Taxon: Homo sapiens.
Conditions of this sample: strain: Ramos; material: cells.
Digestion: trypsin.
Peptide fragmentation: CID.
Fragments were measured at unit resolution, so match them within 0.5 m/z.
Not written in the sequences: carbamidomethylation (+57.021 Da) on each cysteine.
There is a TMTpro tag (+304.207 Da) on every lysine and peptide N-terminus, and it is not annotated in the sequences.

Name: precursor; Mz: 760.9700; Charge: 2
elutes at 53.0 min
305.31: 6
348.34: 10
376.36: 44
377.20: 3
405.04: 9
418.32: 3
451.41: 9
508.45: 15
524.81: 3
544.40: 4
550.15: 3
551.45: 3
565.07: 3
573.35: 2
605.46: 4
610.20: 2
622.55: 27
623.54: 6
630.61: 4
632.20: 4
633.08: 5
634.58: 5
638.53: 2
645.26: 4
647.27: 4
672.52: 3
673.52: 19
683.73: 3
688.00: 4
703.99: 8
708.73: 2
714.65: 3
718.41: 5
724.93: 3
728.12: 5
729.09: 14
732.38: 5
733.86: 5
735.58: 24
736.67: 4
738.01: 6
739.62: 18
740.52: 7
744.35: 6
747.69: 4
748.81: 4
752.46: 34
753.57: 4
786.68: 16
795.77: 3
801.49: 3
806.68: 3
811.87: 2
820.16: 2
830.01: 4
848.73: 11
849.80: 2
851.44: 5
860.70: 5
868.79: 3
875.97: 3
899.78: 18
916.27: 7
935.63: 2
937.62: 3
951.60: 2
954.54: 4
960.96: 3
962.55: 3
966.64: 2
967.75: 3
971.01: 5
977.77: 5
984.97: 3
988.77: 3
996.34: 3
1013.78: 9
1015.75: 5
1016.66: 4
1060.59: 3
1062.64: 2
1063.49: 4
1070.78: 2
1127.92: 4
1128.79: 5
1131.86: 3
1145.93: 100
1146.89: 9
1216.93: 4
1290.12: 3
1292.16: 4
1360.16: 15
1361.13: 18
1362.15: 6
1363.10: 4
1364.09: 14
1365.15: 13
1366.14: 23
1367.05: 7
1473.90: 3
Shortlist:
#1 APAEILNGK, 99%
Modified residues: only the fixed ones
Chemical formula: C56[13C]14H119N13[15N]4O19
Monoisotopic mass: 1519.9219 Da
Precursor error: +2.3 ppm
Intensity explained: 50%
Protein match: C-1-tetrahydrofolate synthase, cytoplasmic (MTHFD1, P11586)
Protein positions: 2-10
Protein's organism: Homo sapiens
Residues whose order the peaks leave open: P2-A3
Annotation:
1145.93	y8
376.36	b1
752.46	parent-H2O(2+)
622.55	y3
735.58	y4
673.52	b4
899.78	b6
786.68	b5
508.45	y2
848.73	y5
348.34	a1
451.41	y1
1013.78	b7
1146.89	y8 13C
623.54	y3 13C
977.77	y6
1128.79	y8-NH3
544.40	b3
736.67	y4 13C
605.46	y3-NH3
1127.92	y8-H2O
377.20	b1 13C
1070.78	b8
849.80	y5 13C